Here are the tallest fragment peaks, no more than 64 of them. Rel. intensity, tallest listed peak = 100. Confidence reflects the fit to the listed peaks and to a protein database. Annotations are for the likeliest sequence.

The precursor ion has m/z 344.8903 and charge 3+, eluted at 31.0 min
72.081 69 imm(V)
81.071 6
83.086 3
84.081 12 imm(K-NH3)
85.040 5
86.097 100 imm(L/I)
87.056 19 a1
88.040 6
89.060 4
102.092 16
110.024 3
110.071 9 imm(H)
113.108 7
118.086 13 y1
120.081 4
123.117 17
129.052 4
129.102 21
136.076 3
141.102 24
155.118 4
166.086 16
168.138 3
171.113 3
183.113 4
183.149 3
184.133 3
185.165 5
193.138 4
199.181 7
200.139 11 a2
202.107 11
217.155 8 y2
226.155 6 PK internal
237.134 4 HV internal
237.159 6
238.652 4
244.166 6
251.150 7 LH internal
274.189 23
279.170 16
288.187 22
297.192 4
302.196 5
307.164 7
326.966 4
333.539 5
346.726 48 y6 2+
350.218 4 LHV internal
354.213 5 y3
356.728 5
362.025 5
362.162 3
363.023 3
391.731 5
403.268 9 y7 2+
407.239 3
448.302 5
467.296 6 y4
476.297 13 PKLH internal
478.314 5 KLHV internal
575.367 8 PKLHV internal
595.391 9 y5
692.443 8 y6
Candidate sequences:
1. NLLPKLHVV - near certain
Modifications: none; Calculated monoisotopic mass: 1031.6492 Da; Error: -0.1 ppm; Intensity explained: 54%; Cleavages seen: 7 of 8; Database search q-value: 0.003; Protein match: Chloride intracellular channel protein 5 (CLIC5, Q9NZA1); Residues: 346-354; Measured neutral mass: 1031.649 Da; Residues the ladder does not order: N1-L2

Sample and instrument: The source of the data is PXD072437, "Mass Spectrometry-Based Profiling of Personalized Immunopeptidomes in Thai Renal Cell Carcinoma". Sample organism: Homo sapiens. Sample conditions: material: kidney tumour tissue; clinical group: renal cell carcinoma; extract: HLA class I immunopeptides (W6/32 immunoprecipitation); fraction: 5. Was there a digestion step? No, the peptides were measured without protease treatment. Run on Q Exactive HF.